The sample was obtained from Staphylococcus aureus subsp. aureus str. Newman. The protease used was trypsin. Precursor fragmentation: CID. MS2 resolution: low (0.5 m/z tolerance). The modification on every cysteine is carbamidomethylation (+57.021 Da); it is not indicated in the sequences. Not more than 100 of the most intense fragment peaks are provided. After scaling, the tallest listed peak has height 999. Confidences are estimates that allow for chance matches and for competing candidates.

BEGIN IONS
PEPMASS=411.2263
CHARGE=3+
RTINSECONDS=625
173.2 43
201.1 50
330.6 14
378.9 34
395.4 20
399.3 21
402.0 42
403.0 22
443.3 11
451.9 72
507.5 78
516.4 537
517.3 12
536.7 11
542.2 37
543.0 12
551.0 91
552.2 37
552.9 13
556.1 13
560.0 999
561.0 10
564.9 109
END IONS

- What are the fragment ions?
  [(451.9, "y7 2+"), (516.4, "y8 2+ +E"), (560.0, "y9 2+ +S"), (201.1, "b2 +IS"), (507.5, "y8-H2O 2+"), (551.0, "y9-H2O 2+"), (173.2, "a2")]

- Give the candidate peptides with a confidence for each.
  #1 ISELENDKRK [confident]

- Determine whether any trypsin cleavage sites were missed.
  The enzyme failed to cut after K8 and R9, giving a count of 2.

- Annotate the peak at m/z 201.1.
  Assignment for m/z 201.1: b2, i.e. the first 2 residues (IS), charge 1+.